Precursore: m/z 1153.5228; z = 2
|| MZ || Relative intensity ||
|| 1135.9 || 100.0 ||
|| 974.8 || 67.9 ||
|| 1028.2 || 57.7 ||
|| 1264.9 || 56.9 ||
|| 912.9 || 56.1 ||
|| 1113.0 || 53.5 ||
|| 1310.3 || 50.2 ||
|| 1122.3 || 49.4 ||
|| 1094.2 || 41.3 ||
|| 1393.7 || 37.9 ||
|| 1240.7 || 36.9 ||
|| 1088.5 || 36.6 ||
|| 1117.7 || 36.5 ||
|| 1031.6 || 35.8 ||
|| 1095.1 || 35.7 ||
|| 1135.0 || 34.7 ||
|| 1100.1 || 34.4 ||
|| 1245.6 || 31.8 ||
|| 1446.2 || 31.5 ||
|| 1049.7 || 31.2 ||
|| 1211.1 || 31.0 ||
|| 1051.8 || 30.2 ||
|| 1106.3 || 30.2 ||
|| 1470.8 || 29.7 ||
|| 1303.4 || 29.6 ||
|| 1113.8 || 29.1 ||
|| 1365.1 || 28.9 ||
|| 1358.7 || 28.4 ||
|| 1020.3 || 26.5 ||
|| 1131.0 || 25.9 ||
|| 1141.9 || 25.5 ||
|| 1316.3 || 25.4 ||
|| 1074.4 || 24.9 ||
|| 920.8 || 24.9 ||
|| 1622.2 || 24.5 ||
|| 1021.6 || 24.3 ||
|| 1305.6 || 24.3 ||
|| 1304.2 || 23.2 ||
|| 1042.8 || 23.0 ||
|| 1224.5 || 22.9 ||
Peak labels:
974.8 → y18++
1264.9 → y11
1393.7 → y12
1031.6 → y19++
Leading candidate: EDNPDDGGIESVLDQVESLM[+15.9949]K 90%
Elemental formula: C94H152N24O41S; Mass error: +1.9 ppm; Source protein: Uncharacterized protein (SELMODRAFT_444669, D8SBZ1); Organism: Selaginella moellendorffii; Precursor neutral mass: 2305.031 Da; Order not fixed by the main ion series: E1-D2, P4-I9, S11-K21

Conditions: The sample material stems from Selaginella moellendorffii. Experimental condition: run type: fraction series; material: green tissue; extract: native protein extract, size exclusion chromatography; fraction: SEC fraction 06. Peptides were generated by digestion with trypsin. Data acquired on Orbitrap Fusion Lumos. Fragments were measured at unit resolution, so match them within 0.5 m/z.